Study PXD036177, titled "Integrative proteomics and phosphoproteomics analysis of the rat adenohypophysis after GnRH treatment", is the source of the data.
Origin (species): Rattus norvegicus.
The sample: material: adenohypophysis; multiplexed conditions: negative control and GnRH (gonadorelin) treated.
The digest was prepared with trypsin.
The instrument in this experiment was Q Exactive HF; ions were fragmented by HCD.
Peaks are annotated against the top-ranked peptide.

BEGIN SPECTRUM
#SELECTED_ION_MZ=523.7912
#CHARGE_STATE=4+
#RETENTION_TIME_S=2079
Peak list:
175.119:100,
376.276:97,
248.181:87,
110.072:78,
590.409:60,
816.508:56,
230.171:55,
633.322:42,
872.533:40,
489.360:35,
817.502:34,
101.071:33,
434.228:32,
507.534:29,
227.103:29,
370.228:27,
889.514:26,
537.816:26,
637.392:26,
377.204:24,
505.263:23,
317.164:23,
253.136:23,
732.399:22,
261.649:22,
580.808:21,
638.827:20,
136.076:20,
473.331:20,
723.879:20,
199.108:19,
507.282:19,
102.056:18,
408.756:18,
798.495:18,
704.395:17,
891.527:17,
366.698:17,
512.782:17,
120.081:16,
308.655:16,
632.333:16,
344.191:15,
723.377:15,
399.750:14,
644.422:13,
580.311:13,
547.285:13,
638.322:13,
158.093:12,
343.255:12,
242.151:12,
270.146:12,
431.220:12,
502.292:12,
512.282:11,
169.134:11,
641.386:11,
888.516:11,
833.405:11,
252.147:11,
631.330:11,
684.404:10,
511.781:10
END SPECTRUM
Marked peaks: {"y1+": 376.28, "y2+": 489.36, "y3+": 590.41, "y5+": 816.51, "y5++": 408.76, "b1+": 377.20, "b2+": 505.26, "b3+": 633.32, "b4+": 732.40, "y5-H2O+": 798.50, "y5-H2O++": 399.75, "a4+": 704.40, "immonium Q": 101.07, "immonium E": 102.06, "whole tag": 230.17}
Peptide candidates:
1. [+229.1629]-M[+15.9949]QQVESSLQPETLK[+229.1629] [very strong]
PTMs: a TMT 6/10/11-plex tag on the N-terminus, oxidation on M1 and a TMT 6/10/11-plex tag on K14; Calculated monoisotopic mass: 2091.1288 Da; Error: +3.3 ppm; Share of listed intensity explained: 33%; Bond coverage: 8 of 13; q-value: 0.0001; Residues the ladder does not order: E5-Q9, P10-E11